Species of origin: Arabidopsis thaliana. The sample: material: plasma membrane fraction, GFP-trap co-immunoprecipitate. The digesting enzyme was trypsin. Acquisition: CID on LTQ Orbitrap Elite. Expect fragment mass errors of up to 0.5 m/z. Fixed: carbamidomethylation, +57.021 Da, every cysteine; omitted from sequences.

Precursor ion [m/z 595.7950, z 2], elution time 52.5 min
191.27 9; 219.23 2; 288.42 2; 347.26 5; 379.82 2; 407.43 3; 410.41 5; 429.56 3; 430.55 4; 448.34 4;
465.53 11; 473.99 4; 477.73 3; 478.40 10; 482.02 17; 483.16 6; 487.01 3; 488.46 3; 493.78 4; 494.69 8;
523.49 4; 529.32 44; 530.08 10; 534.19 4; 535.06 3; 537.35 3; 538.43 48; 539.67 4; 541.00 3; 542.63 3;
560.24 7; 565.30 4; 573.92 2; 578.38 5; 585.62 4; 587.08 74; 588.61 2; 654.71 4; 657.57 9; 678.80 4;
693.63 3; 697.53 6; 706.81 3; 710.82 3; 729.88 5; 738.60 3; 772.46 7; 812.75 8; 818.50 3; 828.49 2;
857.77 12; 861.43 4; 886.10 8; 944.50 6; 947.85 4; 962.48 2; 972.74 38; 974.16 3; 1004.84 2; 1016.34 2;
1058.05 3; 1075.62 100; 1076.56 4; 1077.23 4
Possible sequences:
1) AFSLDYHLQP, 0.98
Error: -1.1 ppm | Bond coverage: 5 of 9 | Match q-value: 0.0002 | Residues the ladder does not order: A1-F2, S3-L4, H7-Q9
Fragment matches: 494.69 = y4, 657.57 = y5 +Y, 772.46 = y6 +D, 972.74 = y8 +SL, 219.23 = b2 +AF, 697.53 = b6, 1075.62 = b9 +HLQ, 538.43 = b9(2+), 288.42 = b3-18, 465.53 = b8-18(2+), 191.27 = a2, 587.08 = precursor-18(2+), 1076.56 = b9 M+1